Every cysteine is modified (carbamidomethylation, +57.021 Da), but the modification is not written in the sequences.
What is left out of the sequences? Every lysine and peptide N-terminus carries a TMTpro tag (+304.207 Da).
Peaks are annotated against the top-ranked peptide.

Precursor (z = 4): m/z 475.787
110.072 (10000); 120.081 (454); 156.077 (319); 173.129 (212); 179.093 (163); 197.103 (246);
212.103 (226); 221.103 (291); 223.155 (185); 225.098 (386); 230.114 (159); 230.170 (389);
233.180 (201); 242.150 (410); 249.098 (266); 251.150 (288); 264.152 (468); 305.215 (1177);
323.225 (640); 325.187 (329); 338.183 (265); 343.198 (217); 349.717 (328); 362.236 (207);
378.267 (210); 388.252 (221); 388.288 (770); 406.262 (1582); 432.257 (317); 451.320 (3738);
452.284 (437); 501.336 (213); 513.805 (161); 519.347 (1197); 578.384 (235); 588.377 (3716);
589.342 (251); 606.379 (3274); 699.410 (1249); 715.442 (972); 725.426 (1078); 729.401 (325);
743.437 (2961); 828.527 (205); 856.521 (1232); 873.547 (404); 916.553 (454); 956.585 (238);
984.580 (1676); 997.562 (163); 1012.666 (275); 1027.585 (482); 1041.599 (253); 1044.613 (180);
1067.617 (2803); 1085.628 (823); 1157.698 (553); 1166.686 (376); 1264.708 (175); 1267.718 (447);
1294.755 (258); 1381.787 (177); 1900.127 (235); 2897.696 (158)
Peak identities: [(451.320, "y1"), (588.377, "y2"), (916.553, "y5"), (1044.613, "y6"), (1157.698, "y7"), (1294.755, "y8"), (432.257, "y8³⁺"), (1381.787, "y9"), (406.262, "b1"), (519.347, "b2"), (606.379, "b3"), (743.437, "b4"), (856.521, "b5"), (984.580, "b6"), (1085.628, "b7"), (699.410, "y3-NH3"), (1027.585, "y6-NH3"), (513.805, "y6-H2O²⁺"), (501.336, "b2-H2O"), (725.426, "b4-H2O"), (1067.617, "b7-H2O"), (1166.686, "b8-H2O"), (378.267, "a1"), (578.384, "a3"), (715.442, "a4"), (828.527, "a5"), (956.585, "a6"), (1900.127, "precursor"), (197.103, "int. SH-CO"), (212.103, "int. QT-H2O"), (223.155, "int. HL-CO"), (225.098, "int. SH"), (230.114, "int. QT"), (242.150, "int. LQ"), (251.150, "int. HL"), (325.187, "int. LQT-H2O"), (338.183, "int. ISH"), (343.198, "int. LQT"), (110.072, "Imm-H"), (305.215, "tag ion")]
Suggested sequence: TISHLQTVQHK
Reliability: very high, 99%
Lower-ranked matches: none close
Elemental formula: C72[13C]14H144N20[15N]4O23 | Calculated monoisotopic mass: 1899.1187 Da | Share of listed intensity explained: 85% | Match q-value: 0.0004 | Protein: Long-chain specific acyl-CoA dehydrogenase, mitochondrial (ACADL, A0A9F2KTS0) | Residues: 327-337 | Order taken from the database: V8-Q9

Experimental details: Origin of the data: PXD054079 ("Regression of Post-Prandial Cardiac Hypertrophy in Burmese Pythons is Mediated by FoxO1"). Organism of origin: Python bivittatus. Sample conditions: material: heart ventricle tissue; mixed: pooled feeding timepoints (TMT multiplex). Digestion of the proteins employed trypsin. These spectra were measured on Q Exactive HF-X. The software merged each recognised isotope cluster into one peak at charge 1.